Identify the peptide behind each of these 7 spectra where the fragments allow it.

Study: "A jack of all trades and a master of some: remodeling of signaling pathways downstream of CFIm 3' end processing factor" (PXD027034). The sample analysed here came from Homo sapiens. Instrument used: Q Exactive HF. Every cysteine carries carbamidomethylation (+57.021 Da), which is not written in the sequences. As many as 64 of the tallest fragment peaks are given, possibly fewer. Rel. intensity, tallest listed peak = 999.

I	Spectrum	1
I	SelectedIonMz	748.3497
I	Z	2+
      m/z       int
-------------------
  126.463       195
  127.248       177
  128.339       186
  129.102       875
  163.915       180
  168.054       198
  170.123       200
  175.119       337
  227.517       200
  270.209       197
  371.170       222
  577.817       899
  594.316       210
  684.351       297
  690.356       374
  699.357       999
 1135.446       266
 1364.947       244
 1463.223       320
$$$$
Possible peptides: no confident match

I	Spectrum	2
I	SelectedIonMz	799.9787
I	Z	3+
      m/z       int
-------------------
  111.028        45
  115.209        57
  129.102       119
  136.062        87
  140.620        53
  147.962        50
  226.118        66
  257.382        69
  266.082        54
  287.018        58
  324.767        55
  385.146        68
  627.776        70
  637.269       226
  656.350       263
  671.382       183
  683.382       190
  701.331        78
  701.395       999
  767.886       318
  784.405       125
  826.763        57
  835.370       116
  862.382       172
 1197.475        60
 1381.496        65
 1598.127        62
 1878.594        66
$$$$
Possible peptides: unassigned

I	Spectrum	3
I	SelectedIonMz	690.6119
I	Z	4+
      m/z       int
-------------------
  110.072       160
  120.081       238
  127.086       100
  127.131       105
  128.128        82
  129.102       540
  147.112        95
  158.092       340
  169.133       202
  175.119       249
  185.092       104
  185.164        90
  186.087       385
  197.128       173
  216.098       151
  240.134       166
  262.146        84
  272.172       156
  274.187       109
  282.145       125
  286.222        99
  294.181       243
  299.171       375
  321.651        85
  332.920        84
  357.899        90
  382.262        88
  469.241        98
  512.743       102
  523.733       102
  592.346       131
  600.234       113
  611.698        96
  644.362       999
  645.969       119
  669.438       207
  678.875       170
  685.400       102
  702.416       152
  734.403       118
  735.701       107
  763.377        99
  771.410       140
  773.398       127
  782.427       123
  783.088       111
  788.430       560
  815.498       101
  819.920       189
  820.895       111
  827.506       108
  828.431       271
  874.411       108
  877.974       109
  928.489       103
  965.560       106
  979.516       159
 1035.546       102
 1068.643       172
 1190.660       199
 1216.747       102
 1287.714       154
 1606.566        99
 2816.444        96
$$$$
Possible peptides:
1. NALPPVLTTVNGQS(+79.97)PPEHSAPAKVVR | 99%
Elemental formula: C118H196N35O39P | Matched intensity: 47% | Protein match: La-related protein 1 (LARP1, Q6PKG0) | Order not shown by the fragments: N1-A2, P4-V6, L7-S14, P16-H18, S19-A20, P21-V24
Peak assignments:
ion	m/z
imm H	110.072
a2	158.092
int PV-CO	169.133
y1	175.119
b2	186.087
int PV	197.128
int APA	240.134
y2	274.187
b3-NH3	282.145
int PPV	294.181
b3	299.171
b6	592.346
y12(2+)	644.362
y6	669.438
y13-H3PO4(2+)	678.875
y15-H3PO4(2+)	771.410
y8	827.506
y16-H3PO4(2+)	828.431
y17-H3PO4(2+)	877.974
y18-H3PO4(2+)	928.489
y11	1190.660
y12	1287.714

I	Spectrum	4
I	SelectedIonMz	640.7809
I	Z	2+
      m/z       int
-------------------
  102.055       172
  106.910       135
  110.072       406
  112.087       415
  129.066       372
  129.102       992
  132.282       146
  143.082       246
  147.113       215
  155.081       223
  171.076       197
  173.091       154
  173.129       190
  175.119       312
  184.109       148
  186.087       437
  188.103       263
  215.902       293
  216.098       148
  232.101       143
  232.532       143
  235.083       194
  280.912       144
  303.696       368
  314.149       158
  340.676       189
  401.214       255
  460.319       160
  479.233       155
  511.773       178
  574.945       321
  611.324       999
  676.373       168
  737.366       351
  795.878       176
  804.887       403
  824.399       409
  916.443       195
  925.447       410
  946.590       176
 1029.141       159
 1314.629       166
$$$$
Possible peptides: no confident match

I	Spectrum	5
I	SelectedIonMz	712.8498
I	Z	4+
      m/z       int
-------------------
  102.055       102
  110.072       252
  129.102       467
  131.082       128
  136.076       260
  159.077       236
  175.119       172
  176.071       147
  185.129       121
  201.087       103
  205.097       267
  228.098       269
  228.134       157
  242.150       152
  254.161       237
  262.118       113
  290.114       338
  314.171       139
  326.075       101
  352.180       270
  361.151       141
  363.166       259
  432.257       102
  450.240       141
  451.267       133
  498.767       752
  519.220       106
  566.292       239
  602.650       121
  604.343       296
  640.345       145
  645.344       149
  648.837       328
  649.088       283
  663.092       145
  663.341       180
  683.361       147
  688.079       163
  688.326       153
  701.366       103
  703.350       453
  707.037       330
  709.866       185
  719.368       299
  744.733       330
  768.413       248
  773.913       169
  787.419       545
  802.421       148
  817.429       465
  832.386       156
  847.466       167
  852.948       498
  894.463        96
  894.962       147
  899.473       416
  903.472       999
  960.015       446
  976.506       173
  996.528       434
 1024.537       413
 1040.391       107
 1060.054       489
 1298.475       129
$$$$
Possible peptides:
1. TGS(+79.97)YGALAEITASKEGQKEKDTAGVTR | 95%
Elemental formula: C116H195N34O47P | Matched intensity: 57% | Protein match: Protein phosphatase 1 regulatory subunit 12A (PPP1R12A, O14974) | Order not shown by the fragments: T1-G2, G16-K18, T22-A23, G24-T26
Peak assignments:
ion	m/z
imm E	102.055
a2	131.082
imm Y	136.076
b2	159.077
y1	175.119
int AL	185.129
int AE	201.087
b3-H3PO4	228.098
int AGV	228.134
int GAL	242.150
int LAE	314.171
b3	326.075
y4	432.257
b6-H3PO4	519.220
y17(3+)	602.650
y6	604.343
y18(3+)	640.345
y12(2+)	645.344
y19(3+)	683.361
y20(3+)	707.037
y13(2+)	709.866
y7	719.368
y21(3+)	744.733
y22(3+)	768.413
y14(2+)	773.913
y23(3+)	787.419
y15(2+)	817.429
b9-H3PO4	832.386
y8	847.466
y16(2+)	852.948
y17-H2O(2+)	894.463
y17-NH3(2+)	894.962
y17(2+)	903.472
y18(2+)	960.015
y9	976.506
y19(2+)	1024.537
y20(2+)	1060.054

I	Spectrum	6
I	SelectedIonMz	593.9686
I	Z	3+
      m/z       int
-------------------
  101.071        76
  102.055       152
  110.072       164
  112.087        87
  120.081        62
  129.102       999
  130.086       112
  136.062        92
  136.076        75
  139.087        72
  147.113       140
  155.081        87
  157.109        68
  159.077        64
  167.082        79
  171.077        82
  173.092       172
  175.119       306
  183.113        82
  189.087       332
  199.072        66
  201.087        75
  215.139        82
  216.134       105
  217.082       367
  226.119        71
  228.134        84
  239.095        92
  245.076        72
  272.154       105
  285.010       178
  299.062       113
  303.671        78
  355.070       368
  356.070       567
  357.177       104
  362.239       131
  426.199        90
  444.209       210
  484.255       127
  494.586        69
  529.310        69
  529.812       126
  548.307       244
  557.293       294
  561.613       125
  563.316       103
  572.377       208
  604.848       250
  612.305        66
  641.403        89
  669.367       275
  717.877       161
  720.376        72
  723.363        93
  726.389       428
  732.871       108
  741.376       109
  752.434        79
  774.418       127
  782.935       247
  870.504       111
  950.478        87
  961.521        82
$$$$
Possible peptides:
1. DAKEIPSATQS(+79.97)PISKK | 95%
Elemental formula: C73H127N20O29P | Matched intensity: 31% | Protein match: Myb-binding protein 1A (MYBBP1A, Q9BQG0) | Order not shown by the fragments: D1-E4, P6-S7, A8-S11, P12-I13, S14-K15
Peak assignments:
ion	m/z
imm Q	101.071
imm E	102.055
y1-H2O	129.102
y1-NH3	130.086
y1	147.113
a2	159.077
y3	362.239
b4-H2O	426.199
b4	444.209
b5	557.293
y11-H3PO4(2+)	563.316
y5	572.377
y11(2+)	612.305
y6-H3PO4	641.403
b7-H2O	723.363
b7	741.376
y8-H3PO4	870.504
y8-H2O	950.478

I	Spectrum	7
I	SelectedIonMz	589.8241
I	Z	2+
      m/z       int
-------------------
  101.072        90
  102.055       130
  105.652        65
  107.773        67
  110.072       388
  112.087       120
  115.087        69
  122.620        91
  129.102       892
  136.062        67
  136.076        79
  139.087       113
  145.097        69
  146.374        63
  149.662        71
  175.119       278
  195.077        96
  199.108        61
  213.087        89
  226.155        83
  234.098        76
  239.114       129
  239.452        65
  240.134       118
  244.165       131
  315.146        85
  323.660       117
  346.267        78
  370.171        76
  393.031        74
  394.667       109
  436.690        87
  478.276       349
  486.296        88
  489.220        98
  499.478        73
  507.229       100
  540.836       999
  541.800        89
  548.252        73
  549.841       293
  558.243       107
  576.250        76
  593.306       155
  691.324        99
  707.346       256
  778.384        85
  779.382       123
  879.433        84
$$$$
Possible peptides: unknown